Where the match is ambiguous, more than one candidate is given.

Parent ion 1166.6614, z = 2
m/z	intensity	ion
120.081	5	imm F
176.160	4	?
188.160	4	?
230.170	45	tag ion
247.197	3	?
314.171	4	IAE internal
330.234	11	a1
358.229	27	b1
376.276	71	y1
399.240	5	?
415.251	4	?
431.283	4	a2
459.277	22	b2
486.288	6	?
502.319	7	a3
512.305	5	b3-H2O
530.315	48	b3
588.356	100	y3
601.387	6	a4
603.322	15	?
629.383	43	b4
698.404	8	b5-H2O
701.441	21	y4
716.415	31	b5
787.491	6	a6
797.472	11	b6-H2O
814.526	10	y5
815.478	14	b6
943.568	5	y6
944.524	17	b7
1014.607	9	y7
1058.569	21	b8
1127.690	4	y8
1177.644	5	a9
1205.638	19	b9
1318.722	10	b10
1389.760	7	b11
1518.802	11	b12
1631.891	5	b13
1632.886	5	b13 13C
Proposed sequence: (+229.16)-QTAVSVENFIAELLPDK(+229.16) - 99%
Monoisotopic mass: 2331.3092 Da; Error: -0.4 ppm; Cleavages seen: 15 of 16; Protein match: Protein PRRC1 (PRRC1, Q96M27); Taxon: Homo sapiens; Observed mass: 2331.308 Da

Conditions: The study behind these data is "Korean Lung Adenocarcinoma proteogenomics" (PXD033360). The sample analysed here came from Homo sapiens. The sample: material: lung tissue; clinical group: never-smoker lung adenocarcinoma without EGFR or ALK alteration; extract: tryptic peptides, high-pH reversed-phase fraction, global proteome; fraction: 7. Proteins were digested with trypsin. For these measurements the instrument was Q Exactive and fragmentation was done by HCD.